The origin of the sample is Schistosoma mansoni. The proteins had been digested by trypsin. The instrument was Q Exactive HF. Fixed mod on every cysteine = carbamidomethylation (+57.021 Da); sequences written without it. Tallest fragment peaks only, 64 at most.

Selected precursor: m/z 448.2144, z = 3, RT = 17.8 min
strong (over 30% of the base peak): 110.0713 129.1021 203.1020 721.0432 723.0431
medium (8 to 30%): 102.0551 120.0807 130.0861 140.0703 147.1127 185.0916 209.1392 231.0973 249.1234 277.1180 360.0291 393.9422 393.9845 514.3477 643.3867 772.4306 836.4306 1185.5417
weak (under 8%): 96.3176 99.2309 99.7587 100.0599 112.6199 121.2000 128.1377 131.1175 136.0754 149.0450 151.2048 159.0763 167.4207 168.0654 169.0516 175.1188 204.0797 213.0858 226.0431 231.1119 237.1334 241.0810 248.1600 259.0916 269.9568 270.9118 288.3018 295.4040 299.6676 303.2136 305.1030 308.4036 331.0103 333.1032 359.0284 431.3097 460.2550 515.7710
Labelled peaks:
mz,ion
147.1127,y1
303.2136,y2
431.3097,y3
836.4306,y6
231.0973,b2
129.1021,y1-H2O
130.0861,y1-NH3
514.3477,y4-CH4SO
643.3867,y5-CH4SO
772.4306,y6-CH4SO
213.0858,b2-H2O
203.1020,a2
102.0551,Imm-E
120.0807,Imm-F
Best match: TEEFEEM[Oxidation]KRK (prob. 99%)
Elemental formula: C56H91N15O21S; Theoretical neutral mass: 1341.6235 Da; Error: -1.6 ppm; Bonds covered: 5 of 9; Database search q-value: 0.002; Precursor neutral mass: 1341.621 Da